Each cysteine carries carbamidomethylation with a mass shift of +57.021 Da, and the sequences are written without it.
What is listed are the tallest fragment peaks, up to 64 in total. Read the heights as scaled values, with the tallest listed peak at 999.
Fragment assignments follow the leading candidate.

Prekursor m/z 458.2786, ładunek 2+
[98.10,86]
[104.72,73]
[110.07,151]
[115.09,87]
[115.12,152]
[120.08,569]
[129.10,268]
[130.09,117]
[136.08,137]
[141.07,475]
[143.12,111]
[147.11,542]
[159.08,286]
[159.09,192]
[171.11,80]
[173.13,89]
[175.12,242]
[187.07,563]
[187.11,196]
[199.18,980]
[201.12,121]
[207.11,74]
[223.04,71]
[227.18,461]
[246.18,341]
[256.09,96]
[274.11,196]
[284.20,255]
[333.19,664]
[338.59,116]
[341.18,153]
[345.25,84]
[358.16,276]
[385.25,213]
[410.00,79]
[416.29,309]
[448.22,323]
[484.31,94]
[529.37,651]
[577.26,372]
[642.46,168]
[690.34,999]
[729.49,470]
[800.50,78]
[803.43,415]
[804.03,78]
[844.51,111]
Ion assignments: 147.11 is y1; 246.18 is y2; 345.25 is y3; 416.29 is y4; 529.37 is y5; 642.46 is y6; 729.49 is y7; 844.51 is y8; 187.07 is b2; 274.11 is b3; 129.10 is y1-H2O; 130.09 is y1-NH3; 256.09 is b3-H2O; 159.08 is a2; 284.20 is LAV internal; 385.25 is SLLA internal
Assignment: ADSLLAVVK [confident, 99%]
Modified residues: none; Calculated mass: 914.5437 Da; Error: -1.1 ppm; Intensity explained: 37%; Bonds covered: 8 of 8; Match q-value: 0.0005; Observed mass: 914.543 Da
Probably mixed in: ILIEDWK (2+, m/z 458.76): 227.18 is b2; 333.19 is y2; 448.22 is y3; 577.26 is y4; 690.34 is y5; 803.43 is y6

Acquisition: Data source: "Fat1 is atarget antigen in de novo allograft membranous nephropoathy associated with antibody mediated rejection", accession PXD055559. The sample comes from Homo sapiens. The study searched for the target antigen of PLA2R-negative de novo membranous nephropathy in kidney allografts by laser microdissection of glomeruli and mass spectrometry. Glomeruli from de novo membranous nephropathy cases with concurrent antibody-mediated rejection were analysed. The sample: material: kidney allograft glomeruli (laser-microdissected, FFPE). enzyme=trypsin. Spectrometer: Q Exactive.